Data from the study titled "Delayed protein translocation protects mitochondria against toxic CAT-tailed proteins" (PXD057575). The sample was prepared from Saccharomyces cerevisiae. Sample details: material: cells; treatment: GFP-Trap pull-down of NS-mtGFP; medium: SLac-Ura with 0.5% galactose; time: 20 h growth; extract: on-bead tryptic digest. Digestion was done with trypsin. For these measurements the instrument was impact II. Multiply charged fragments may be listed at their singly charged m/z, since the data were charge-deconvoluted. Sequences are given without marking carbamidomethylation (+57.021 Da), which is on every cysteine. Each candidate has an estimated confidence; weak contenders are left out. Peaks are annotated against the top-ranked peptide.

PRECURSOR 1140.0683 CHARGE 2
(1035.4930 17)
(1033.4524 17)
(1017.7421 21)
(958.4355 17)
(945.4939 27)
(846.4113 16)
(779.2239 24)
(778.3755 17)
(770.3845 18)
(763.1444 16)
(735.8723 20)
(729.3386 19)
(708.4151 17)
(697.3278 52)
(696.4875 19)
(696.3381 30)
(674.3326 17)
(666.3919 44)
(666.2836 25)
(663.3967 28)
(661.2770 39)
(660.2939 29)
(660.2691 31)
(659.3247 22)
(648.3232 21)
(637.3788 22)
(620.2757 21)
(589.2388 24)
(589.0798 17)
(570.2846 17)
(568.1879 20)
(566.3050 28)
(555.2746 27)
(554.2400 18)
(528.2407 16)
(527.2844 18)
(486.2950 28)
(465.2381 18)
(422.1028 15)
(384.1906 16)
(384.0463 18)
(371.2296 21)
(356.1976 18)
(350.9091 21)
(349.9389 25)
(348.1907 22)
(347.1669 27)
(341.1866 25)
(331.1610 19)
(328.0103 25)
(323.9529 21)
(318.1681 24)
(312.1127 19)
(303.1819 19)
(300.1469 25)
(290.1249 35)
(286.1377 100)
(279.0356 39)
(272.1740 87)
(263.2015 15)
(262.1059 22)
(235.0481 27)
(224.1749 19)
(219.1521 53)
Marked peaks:
  272.1740 y2 +PR
  696.3381 y6
  958.4355 y8 +FD
  666.3919 b7
  648.3232 y11-NH3(2+)
Match: GLDIPAVDWIIQFDPPDDPR, high, 90%
Elemental formula: C105H155N25O32
Theoretical neutral mass: 2278.1270 Da
Explained intensity: 12%
Source protein: ATP-dependent RNA helicase HAS1 (HAS1, Q03532)
Protein's organism: Saccharomyces cerevisiae
Precursor neutral mass: 2278.122 Da
Order not fixed by the main ion series: G1-V7, D8-Q12, F13-D14, P15-D18, P19-R20